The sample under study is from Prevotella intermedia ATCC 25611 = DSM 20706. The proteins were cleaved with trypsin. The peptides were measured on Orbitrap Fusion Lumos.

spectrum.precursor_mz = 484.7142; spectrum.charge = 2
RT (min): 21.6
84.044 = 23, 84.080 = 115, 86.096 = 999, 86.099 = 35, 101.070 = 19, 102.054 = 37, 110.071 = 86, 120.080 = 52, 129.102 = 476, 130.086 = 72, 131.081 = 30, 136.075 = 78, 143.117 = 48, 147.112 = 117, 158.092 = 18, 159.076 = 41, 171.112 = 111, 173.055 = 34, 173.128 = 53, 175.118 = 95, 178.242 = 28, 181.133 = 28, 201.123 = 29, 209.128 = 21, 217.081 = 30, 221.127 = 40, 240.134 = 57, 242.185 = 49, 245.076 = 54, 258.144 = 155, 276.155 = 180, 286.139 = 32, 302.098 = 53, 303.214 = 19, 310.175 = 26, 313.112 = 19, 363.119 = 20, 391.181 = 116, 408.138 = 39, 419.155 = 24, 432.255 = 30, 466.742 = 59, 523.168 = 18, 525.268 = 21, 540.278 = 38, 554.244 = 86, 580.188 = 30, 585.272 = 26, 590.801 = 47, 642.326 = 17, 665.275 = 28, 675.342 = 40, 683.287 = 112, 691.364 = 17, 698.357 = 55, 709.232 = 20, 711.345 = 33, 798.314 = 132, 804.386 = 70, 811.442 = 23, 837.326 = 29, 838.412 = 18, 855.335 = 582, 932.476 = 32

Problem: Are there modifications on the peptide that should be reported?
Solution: No.

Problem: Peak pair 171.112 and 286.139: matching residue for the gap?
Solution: The gap is 115.027, which matches aspartate (D), residue mass 115.027.

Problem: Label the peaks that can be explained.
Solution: 147.112 y1 +K, 276.155 y2 +E, 391.181 y3 +D, 554.244 y4 +Y, 683.287 y5 +E, 798.314 y6 +D, 855.335 y7 +G, 171.112 b2 +IG, 286.139 b3 +D, 129.102 y1-H2O, 130.086 y1-NH3, 665.275 y5-H2O, 837.326 y7-H2O, 143.117 a2, 258.144 a3, 173.055 internal GD, 217.081 internal DE-CO, 245.076 internal DE, 302.098 internal GDE, 408.138 internal DEY, 523.168 internal DEYD, 84.044 E-H2O immonium, 84.080 K-NH3 immonium, 86.096 L/I immonium, 102.054 E immonium, 136.075 Y immonium

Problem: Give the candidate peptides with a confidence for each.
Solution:
1) IGDEYDEK (prob. 99%)

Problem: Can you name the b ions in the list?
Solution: b2 and b3.

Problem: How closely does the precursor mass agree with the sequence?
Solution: Theoretical m/z = 484.7140, thus error = +0.4 ppm.